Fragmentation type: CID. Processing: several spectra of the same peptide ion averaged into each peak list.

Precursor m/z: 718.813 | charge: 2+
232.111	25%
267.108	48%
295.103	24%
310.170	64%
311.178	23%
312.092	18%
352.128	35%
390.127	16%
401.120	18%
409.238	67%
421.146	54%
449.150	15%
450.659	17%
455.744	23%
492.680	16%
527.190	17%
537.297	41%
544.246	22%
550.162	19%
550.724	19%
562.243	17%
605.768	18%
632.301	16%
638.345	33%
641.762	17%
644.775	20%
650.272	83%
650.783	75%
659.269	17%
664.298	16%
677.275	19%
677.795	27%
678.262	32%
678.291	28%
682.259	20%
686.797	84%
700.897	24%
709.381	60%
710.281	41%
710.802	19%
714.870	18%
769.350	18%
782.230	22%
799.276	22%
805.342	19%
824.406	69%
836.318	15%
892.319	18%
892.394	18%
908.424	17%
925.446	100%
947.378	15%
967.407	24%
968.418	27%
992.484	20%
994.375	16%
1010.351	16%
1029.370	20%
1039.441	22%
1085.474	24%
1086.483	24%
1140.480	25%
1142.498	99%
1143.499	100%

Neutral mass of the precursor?
1435.611 Da [(m/z − 1.00728) × 2].

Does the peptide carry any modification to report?
Modified: yes (oxidation on M1 and carbamidomethylation on C4).

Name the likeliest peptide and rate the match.
M(+15.99)FGC(+57.02)TDATQVYK 0.99

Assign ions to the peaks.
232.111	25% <?>
267.108	48% <a2+>
295.103	24% <b2+>
310.170	64% <y2+>
311.178	23% <y2+ M+1>
312.092	18% <?>
352.128	35% <b3+>
390.127	16% <?>
401.120	18% <?>
409.238	67% <y3+>
421.146	54% <?>
449.150	15% <?>
450.659	17% <?>
455.744	23% <?>
492.680	16% <?>
527.190	17% <?>
537.297	41% <y4+>
544.246	22% <?>
550.162	19% <?>
550.724	19% <?>
562.243	17% <?>
605.768	18% <?>
632.301	16% <?>
638.345	33% <y5+>
641.762	17% <?>
644.775	20% <?>
650.272	83% <?>
650.783	75% <?>
659.269	17% <?>
664.298	16% <?>
677.275	19% <?>
677.795	27% <?>
678.262	32% <?>
678.291	28% <?>
682.259	20% <?>
686.797	84% <prec-CH4SO++>
700.897	24% <?>
709.381	60% <y6+>
710.281	41% <prec-NH3++>
710.802	19% <?>
714.870	18% <?>
769.350	18% <?>
782.230	22% <?>
799.276	22% <b7+>
805.342	19% <?>
824.406	69% <y7+>
836.318	15% <b8-CH4SO+>
892.319	18% <?>
892.394	18% <?>
908.424	17% <y8-NH3+>
925.446	100% <y8+>
947.378	15% <?>
967.407	24% <?>
968.418	27% <?>
992.484	20% <?>
994.375	16% <?>
1010.351	16% <b9-H2O+>
1029.370	20% <?>
1039.441	22% <?>
1085.474	24% <y9+>
1086.483	24% <y9+ M+1>
1140.480	25% <?>
1142.498	99% <y10+>
1143.499	100% <y10+ M+1>

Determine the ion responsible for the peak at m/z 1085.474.
The ion y9+ gives the peak at m/z 1085.474; it corresponds to the last 9 residues (CTDATQVYK), charge 1+.

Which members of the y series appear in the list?
y2, y3, y4, y5, y6, y7, y8, y9 and y10.

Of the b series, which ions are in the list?
b2, b3 and b7.